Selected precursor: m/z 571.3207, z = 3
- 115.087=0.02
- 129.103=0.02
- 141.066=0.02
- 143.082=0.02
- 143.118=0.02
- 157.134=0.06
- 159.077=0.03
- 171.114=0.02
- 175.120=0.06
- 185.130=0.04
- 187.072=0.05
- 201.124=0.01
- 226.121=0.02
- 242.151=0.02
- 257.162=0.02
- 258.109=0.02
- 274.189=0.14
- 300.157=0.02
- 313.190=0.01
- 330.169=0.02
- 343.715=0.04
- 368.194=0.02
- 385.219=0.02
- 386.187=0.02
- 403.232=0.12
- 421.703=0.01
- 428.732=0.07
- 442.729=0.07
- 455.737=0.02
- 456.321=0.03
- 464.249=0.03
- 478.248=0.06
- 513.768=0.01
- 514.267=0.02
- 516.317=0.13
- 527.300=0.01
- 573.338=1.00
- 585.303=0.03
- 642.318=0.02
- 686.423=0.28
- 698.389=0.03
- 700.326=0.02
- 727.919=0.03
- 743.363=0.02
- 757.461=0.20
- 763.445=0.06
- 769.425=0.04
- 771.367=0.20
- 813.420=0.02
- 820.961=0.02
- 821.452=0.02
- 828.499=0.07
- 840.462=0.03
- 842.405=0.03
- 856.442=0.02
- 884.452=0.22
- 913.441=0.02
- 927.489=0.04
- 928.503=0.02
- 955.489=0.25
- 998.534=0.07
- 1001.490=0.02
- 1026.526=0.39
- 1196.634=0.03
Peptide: ADAIRDELAALGIEVR - 0.99
Mass error: +8.1 ppm; Intensity explained: 88%; Bond coverage: 14 of 15; Order not shown by the fragments: I4-R5
Matched peaks: 115.09 -> int AA-CO, 143.08 -> int AA, 143.12 -> int LG-CO, 157.13 -> int AI-CO, 159.08 -> a2, 171.11 -> int LG, 175.12 -> y1, 185.13 -> int AI, 187.07 -> b2, 242.15 -> int ALG, 257.16 -> y2-NH3, 258.11 -> b3, 274.19 -> y2, 300.16 -> int DAI, 313.19 -> int AALG, 343.72 -> y6++, 385.22 -> y3-H2O, 386.19 -> b7++, 403.23 -> y3, 442.73 -> b8++, 478.25 -> b9++, 513.77 -> b10++, 514.27 -> int IRDE, 516.32 -> y4, 527.30 -> b5, 573.34 -> y5, 642.32 -> b6, 686.42 -> y6, 727.92 -> y13++, 757.46 -> y7, 763.45 -> y14++, 769.43 -> b15++, 771.37 -> b7, 820.96 -> y15++, 828.50 -> y8, 884.45 -> b8, 927.49 -> a9, 955.49 -> b9, 998.53 -> a10, 1026.53 -> b10, 1196.63 -> b12

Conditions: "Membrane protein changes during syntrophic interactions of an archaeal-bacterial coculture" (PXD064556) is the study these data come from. The study covers Nitratidesulfovibrio vulgaris str. Hildenborough and Methanococcus maripaludis S2. Sample details: material: whole cells; medium: CCMA medium, anaerobic, 37 °C; time: stationary phase. Digested with trypsin. Instrument: Orbitrap Exploris 480; fragmentation: HCD.